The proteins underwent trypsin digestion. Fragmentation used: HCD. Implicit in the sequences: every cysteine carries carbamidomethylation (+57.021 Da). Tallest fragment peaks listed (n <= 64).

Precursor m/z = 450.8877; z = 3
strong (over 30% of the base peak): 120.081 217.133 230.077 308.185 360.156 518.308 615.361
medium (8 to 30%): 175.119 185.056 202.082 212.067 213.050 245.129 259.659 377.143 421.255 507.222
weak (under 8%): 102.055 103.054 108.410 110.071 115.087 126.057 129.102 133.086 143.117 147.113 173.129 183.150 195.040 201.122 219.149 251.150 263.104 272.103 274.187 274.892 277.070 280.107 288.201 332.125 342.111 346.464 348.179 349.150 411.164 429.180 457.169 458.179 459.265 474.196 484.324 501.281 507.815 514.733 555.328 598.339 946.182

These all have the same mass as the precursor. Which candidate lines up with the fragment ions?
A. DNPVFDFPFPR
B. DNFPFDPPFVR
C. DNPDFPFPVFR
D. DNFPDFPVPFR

Option B: DNFPFDPPFVR.

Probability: 0.99
Identified fragments: 120.081 imm. F | 175.119 y1 | 202.082 a2 | 212.067 b2-H2O | 213.050 b2-NH3 | 217.133 int FP-CO | 230.077 b2 | 245.129 int FP | 259.659 y4++ | 263.104 int FD | 274.187 y2 | 308.185 y5++ | 349.150 a3 | 360.156 int PFD | 377.143 b3 | 421.255 y3 | 457.169 b4-NH3 | 474.196 b4 | 501.281 y4-NH3 | 507.222 int FPFD | 518.308 y4 | 598.339 y5-NH3 | 615.361 y5